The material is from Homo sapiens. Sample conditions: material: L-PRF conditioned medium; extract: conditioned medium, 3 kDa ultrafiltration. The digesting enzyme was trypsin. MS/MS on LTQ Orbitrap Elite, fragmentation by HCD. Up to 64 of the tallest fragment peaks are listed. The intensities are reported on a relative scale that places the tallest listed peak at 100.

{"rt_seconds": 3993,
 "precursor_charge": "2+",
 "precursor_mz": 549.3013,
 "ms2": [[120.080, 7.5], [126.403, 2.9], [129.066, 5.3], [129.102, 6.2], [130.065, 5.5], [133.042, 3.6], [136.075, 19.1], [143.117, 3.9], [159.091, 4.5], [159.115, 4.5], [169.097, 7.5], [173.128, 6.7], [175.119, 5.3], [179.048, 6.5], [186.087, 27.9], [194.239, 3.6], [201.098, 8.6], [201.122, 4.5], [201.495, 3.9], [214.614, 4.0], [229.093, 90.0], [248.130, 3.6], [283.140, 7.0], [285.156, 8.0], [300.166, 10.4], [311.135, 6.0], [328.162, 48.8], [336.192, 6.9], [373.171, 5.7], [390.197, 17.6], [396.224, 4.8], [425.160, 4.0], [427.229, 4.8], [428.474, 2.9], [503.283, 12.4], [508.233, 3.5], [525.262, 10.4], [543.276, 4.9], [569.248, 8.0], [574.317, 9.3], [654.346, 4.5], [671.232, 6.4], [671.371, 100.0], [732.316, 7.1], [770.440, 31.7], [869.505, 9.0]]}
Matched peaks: y3 +NEK at 390.197, y4 +L at 503.283, y5 +A at 574.317, y6 +P at 671.371, y6(2+) at 336.192, y7 +V at 770.440, y8 +V at 869.505, b2 +(carb)-GQ at 229.093, b3 +V at 328.162, b4 +V at 427.229, y1-H2O at 129.102, y3-NH3 at 373.171, y6-NH3 at 654.346, b3-NH3 at 311.135, a2 at 201.098, a3 at 300.166, int(PA) at 169.097, int(PALN) at 396.224
Assignment: (carb)-GQVVPALNEK [probable]
Mods: carbamylation on the N-terminus; Formula: C47H80N14O16; Theoretical neutral mass: 1096.5877 Da; Error: +0.3 ppm; Backbone bonds with an ion: 6 of 9; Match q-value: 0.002; From protein: Carboxypeptidase N subunit 2 (CPN2, P22792); Protein positions: 432-441